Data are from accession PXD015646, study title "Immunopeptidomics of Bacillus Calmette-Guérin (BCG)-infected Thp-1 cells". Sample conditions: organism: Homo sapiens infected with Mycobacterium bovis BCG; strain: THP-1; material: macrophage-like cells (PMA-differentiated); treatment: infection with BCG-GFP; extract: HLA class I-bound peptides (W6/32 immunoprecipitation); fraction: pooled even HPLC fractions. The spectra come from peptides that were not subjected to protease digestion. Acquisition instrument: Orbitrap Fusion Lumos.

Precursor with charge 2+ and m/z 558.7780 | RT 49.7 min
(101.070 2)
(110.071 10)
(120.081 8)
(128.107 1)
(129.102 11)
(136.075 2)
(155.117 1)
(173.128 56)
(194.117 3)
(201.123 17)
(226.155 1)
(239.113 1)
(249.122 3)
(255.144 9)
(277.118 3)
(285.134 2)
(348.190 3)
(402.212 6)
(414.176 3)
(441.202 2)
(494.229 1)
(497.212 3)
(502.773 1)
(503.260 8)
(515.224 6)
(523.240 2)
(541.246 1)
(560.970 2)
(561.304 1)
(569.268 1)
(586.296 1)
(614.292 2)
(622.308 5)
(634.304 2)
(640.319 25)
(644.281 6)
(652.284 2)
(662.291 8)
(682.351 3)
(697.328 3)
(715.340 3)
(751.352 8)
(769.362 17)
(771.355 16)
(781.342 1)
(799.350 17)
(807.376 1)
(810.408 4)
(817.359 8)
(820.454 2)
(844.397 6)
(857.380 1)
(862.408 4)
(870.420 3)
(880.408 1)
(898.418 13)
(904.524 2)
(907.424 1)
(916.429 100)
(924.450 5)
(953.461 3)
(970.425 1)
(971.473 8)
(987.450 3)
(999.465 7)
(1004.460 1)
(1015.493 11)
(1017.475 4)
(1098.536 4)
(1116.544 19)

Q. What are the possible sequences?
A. TVFEHTFHV, confident, 99%

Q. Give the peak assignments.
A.
916.43: y7
173.13: a2
640.32: y5
1116.54: p
769.36: y6
201.12: b2
898.42: y7-H2O
1015.49: y8
110.07: imm(H)
255.14: y2
751.35: y6-H2O
120.08: imm(F)
503.26: y4
971.47: a8
999.47: b8
515.22: internal FEHT
402.21: y3
844.40: b7-H2O
622.31: y5-H2O
862.41: b7
715.34: b6
414.18: internal FEH
697.33: b6-H2O
249.12: internal TF
277.12: internal FE
348.19: b3
285.13: internal FH
523.24: internal HTFH
614.29: b5
239.11: internal HT
586.30: a5